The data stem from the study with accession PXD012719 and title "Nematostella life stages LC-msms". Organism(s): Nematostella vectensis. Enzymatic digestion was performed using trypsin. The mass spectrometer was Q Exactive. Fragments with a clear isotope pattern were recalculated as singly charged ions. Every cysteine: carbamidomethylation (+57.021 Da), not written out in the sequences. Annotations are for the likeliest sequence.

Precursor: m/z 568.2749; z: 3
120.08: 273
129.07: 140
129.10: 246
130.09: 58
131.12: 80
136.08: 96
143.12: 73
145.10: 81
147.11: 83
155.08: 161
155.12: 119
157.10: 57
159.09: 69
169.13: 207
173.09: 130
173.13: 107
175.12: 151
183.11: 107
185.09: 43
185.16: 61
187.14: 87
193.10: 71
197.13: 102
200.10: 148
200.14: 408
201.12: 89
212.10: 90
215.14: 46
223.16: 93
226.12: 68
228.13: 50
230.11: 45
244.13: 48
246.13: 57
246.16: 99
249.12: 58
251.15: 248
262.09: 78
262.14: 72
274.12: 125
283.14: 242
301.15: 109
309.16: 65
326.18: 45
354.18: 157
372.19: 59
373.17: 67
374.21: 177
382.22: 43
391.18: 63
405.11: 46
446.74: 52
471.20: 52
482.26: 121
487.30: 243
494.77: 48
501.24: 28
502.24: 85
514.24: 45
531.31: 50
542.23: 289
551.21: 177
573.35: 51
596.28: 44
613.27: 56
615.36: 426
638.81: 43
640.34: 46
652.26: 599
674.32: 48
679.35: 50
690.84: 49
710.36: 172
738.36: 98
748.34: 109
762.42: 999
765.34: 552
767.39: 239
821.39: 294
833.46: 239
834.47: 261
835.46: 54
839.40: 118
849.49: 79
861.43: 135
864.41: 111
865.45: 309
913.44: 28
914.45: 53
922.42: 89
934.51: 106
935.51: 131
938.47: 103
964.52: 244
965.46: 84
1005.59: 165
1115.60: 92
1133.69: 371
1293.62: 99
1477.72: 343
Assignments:
y1: 147.11
y2: 262.14
y3: 391.18
y4: 551.21
y5: 652.26
y6: 765.34
y7: 864.41
y8: 965.46
b4: 471.20
b5: 542.23
b7: 738.36
b8: 839.40
b9: 938.47
y1-H2O: 129.10
y1-NH3: 130.09
y2-H2O: 244.13
y3-H2O: 373.17
b8-H2O: 821.39
a2: 249.12
a5: 514.24
a7: 710.36
CED internal: 405.11
imm(F): 120.08
Proposed peptides:
1. FEGHAPVTVITCEDK, probability 99%
Modified residues: only the fixed ones
Chemical formula: C74H115N19O25S
Explained intensity: 27%
Backbone bonds with an ion: 10 of 14
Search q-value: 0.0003
Species: Nematostella vectensis